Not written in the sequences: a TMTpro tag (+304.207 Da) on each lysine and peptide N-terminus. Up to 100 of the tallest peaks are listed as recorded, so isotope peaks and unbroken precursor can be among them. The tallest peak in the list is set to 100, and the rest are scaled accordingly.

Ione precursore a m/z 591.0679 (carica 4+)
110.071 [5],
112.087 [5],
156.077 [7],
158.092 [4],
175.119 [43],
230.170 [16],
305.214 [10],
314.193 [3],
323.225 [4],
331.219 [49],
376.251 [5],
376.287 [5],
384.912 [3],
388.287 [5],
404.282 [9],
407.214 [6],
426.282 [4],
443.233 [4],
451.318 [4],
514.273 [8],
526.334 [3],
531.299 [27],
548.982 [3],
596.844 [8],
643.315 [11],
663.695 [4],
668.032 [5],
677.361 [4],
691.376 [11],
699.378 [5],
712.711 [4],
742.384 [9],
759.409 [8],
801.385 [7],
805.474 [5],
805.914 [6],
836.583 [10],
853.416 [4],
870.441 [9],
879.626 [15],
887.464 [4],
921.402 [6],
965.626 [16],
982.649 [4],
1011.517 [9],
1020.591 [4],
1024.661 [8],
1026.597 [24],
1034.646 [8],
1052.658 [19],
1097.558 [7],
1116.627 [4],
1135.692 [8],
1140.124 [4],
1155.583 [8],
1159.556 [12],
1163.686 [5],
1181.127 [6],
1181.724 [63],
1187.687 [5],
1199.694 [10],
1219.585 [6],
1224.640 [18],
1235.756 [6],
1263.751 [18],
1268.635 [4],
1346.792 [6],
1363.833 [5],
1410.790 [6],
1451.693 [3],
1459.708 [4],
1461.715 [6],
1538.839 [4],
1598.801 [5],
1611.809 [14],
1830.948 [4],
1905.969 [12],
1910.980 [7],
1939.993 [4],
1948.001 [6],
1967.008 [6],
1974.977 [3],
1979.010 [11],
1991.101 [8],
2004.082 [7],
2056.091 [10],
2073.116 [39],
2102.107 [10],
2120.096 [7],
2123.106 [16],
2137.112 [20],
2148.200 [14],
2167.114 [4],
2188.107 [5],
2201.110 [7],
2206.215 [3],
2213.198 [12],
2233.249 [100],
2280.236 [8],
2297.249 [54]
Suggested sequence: VKESM(+15.99)QM(+15.99)QVEAERR, near certain, 99%
Mods: oxidation on M5 and oxidation on M7
Precursor error: -0.5 ppm
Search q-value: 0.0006
Source protein: Stomatin-like protein 2, mitochondrial (Stoml2, Q99JB2)
Observed mass: 2360.242 Da
Order not shown by the fragments: Q6-M7, V9-E10, A11-E12
Peak identities: 175.119 y1 | 331.219 y2 | 531.299 y4 | 759.409 y6 | 887.464 y7 | 404.282 b1 | 836.583 b2 | 965.626 b3 | 1052.658 b4 | 1199.694 b5 | 1830.948 b10 | 158.092 y1-NH3 | 314.193 y2-NH3 | 443.233 y3-NH3 | 514.273 y4-NH3 | 643.315 y5-NH3 | 742.384 y6-NH3 | 870.441 y7-NH3 | 1034.646 b4-H2O | 1135.692 b5-CH4SO | 1263.751 b6-CH4SO | 1410.790 b7-CH4SO | 1538.839 b8-CH4SO | 376.287 a1 | 1024.661 a4 | 1181.127 precursor++ | 112.087 imm(R-NH3) | 305.214 intact tag

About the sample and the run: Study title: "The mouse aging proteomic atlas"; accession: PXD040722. Sample source (organism): Mus musculus. Sample details: strain: C57BL/6J; genotype: wild type; mixed in run: ages 6, 15, 24 and 30 months. Proteolytic enzyme: trypsin. The instrument was Orbitrap Fusion Lumos.